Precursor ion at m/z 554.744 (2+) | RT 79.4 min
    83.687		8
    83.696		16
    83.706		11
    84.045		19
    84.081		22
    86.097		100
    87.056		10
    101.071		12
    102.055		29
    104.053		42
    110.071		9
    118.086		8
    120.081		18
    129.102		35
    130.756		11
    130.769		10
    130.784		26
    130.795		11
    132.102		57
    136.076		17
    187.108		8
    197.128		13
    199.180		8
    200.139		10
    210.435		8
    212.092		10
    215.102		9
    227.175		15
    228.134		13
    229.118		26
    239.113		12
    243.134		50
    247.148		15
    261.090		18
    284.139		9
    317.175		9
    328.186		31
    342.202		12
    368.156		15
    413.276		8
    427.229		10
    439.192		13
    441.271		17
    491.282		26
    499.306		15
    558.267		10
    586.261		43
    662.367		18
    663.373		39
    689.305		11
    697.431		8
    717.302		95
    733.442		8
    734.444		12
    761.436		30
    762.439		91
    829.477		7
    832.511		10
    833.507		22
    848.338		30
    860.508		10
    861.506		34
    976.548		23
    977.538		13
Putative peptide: THEAFMMEL (confidence 0.99)
PTMs: none | Elemental formula: C48H73N11O15S2 | Monoisotopic mass: 1107.4729 Da | Share of listed intensity explained: 40% | Precursor neutral mass: 1107.473 Da
Assignments:
    83.687		8 = unknown
    83.696		16 = unknown
    83.706		11 = unknown
    84.045		19 = immonium E-H2O
    84.081		22 = unknown
    86.097		100 = immonium L/I
    87.056		10 = unknown
    101.071		12 = unknown
    102.055		29 = immonium E
    104.053		42 = immonium M
    110.071		9 = immonium H
    118.086		8 = unknown
    120.081		18 = immonium F
    129.102		35 = unknown
    130.756		11 = unknown
    130.769		10 = unknown
    130.784		26 = unknown
    130.795		11 = unknown
    132.102		57 = y1
    136.076		17 = unknown
    187.108		8 = unknown
    197.128		13 = unknown
    199.180		8 = unknown
    200.139		10 = unknown
    210.435		8 = unknown
    212.092		10 = unknown
    215.102		9 = unknown
    227.175		15 = unknown
    228.134		13 = unknown
    229.118		26 = unknown
    239.113		12 = b2
    243.134		50 = y2-H2O
    247.148		15 = unknown
    261.090		18 = unknown
    284.139		9 = unknown
    317.175		9 = unknown
    328.186		31 = unknown
    342.202		12 = unknown
    368.156		15 = b3
    413.276		8 = unknown
    427.229		10 = unknown
    439.192		13 = b4
    441.271		17 = unknown
    491.282		26 = unknown
    499.306		15 = unknown
    558.267		10 = a5
    586.261		43 = b5
    662.367		18 = unknown
    663.373		39 = unknown
    689.305		11 = a6
    697.431		8 = unknown
    717.302		95 = b6
    733.442		8 = unknown
    734.444		12 = unknown
    761.436		30 = unknown
    762.439		91 = unknown
    829.477		7 = unknown
    832.511		10 = unknown
    833.507		22 = unknown
    848.338		30 = b7
    860.508		10 = unknown
    861.506		34 = unknown
    976.548		23 = unknown
    977.538		13 = unknown

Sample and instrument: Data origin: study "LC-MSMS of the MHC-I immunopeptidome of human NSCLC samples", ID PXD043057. This one is from Homo sapiens. Sample details: material: lung tumor tissue; clinical group: non-small cell lung carcinoma; extract: MHC class I immunoprecipitation (W6/32), eluted peptides. The peptides were measured without protease digestion. Acquisition was done on orbitrap.